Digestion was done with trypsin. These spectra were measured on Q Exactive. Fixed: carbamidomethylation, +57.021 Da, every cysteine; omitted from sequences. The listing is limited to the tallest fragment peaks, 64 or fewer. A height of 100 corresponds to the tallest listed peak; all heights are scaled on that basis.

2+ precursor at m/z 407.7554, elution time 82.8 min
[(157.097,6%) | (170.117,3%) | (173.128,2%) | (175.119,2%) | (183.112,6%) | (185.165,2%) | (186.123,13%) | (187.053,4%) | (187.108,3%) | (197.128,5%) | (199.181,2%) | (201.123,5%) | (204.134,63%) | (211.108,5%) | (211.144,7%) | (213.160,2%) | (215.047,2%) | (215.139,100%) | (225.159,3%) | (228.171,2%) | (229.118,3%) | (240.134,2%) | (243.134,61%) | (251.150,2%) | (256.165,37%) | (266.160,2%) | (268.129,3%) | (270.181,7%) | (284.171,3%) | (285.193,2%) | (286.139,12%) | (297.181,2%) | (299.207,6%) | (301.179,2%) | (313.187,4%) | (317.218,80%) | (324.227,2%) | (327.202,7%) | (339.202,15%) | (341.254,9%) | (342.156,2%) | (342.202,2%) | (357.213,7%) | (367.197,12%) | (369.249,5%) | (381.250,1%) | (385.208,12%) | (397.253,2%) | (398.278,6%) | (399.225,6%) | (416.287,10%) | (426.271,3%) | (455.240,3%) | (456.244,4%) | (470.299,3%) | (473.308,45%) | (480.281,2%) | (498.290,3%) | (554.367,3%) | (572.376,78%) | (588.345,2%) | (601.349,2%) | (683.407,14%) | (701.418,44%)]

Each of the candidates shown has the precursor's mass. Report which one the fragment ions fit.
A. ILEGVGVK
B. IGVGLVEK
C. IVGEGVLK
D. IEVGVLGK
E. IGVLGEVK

Answer: D

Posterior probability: 0.99
What each peak is: 204.134 (y2) | 317.218 (y3) | 416.287 (y4) | 473.308 (y5) | 572.376 (y6) | 701.418 (y7) | 243.134 (b2) | 342.202 (b3) | 399.225 (b4) | 498.290 (b5) | 186.123 (y2-H2O) | 187.108 (y2-NH3) | 299.207 (y3-H2O) | 398.278 (y4-H2O) | 683.407 (y7-H2O) | 480.281 (b5-H2O) | 215.139 (a2) | 470.299 (a5) | 157.097 (int. VG) | 185.165 (int. VL-CO) | 201.123 (int. EV-CO) | 211.108 (int. EV-H2O) | 213.160 (int. VL) | 229.118 (int. EV) | 256.165 (int. VGV) | 268.129 (int. EVG-H2O) | 270.181 (int. GVL) | 286.139 (int. EVG) | 327.202 (int. GVLG) | 369.249 (int. VGVL) | 385.208 (int. EVGV)